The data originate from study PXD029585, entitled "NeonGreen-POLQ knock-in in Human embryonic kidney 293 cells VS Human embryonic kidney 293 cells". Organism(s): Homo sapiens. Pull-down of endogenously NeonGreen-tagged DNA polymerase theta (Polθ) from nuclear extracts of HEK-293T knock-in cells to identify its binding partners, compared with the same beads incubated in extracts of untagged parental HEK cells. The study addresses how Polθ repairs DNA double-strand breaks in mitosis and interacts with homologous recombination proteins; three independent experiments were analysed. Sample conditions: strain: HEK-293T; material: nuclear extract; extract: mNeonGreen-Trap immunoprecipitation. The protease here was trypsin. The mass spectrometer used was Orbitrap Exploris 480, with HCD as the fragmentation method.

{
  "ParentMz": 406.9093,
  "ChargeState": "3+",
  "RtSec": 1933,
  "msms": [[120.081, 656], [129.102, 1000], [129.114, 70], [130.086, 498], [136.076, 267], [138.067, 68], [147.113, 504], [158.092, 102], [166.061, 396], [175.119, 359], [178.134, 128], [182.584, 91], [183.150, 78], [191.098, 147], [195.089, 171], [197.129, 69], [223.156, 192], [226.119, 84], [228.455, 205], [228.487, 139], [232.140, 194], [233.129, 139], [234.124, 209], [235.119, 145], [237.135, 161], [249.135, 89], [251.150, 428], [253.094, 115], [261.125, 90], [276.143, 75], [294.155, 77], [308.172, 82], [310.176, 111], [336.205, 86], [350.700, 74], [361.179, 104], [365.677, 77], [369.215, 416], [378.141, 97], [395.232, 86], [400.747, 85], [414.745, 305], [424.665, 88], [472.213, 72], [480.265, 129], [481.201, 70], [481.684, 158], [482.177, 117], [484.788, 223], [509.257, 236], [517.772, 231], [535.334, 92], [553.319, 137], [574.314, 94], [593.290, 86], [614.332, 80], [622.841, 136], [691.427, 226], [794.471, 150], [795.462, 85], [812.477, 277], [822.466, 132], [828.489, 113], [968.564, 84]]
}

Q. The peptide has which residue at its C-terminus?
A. Lysine, K.

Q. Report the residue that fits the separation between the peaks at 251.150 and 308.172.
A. Observed 57.022, residue mass 57.021, matched to glycine (G).

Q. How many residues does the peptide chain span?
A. Its length is 11 residues.

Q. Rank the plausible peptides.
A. LHGVPRPLAMK
ID confidence: 0.98

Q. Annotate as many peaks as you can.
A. 147.113 -> y1 | 812.477 -> y7 | 968.564 -> y9 | 484.788 -> y9^2+ | 553.319 -> y10^2+ | 369.215 -> y10^3+ | 251.150 -> b2 | 308.172 -> b3 | 129.102 -> y1-H2O | 130.086 -> y1-NH3 | 261.125 -> y2-NH3 | 795.462 -> y7-NH3 | 223.156 -> a2 | 294.155 -> int HGV | 535.334 -> int PRPLA | 129.114 -> R immonium